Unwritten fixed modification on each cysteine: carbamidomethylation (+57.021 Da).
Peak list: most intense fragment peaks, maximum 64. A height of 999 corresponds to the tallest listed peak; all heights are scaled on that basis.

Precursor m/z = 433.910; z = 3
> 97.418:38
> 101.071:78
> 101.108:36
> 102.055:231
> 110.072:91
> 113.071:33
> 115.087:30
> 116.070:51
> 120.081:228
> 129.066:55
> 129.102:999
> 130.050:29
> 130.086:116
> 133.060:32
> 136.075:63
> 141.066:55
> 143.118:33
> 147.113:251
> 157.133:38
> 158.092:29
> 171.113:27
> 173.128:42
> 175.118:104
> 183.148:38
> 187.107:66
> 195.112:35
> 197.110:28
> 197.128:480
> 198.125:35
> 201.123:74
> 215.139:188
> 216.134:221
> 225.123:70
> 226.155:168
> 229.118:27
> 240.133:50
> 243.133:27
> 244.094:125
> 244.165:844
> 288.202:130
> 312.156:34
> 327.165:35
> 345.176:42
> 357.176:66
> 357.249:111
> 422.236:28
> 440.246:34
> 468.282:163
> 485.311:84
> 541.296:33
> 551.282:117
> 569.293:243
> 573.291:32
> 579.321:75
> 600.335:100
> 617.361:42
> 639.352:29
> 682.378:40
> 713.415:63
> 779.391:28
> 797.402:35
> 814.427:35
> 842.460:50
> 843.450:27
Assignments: [(147.113, "y1+ +K"), (244.165, "y2+ +P"), (357.249, "y3+ +L"), (485.311, "y4+ +Q"), (600.335, "y5+ +D"), (713.415, "y6+ +L"), (842.460, "y7+ +E"), (243.133, "b2+ +EL"), (129.102, "y1-H2O+"), (130.086, "y1-NH3+"), (226.155, "y2-H2O+"), (468.282, "y4-NH3+"), (225.123, "b2-H2O+"), (312.156, "b3-H2O+"), (440.246, "b4-H2O+"), (569.293, "b5-H2O+"), (682.378, "b6-H2O+"), (797.402, "b7-H2O+"), (102.055, "a1+"), (215.139, "a2+"), (327.165, "internal SKE-H2O"), (345.176, "internal SKE"), (357.176, "internal LDQ"), (101.071, "immonium Q"), (101.108, "immonium K")]
Proposed peptide: ELSKELDQLPK
Probability correct: 0.99
Modified residues: none
Elemental formula: C57H98N14O20
Calculated monoisotopic mass: 1298.7082 Da
Cleavages seen: 8 of 10

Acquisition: Proteolysis was carried out with trypsin. MS instrument: Q Exactive | fragmentation: HCD.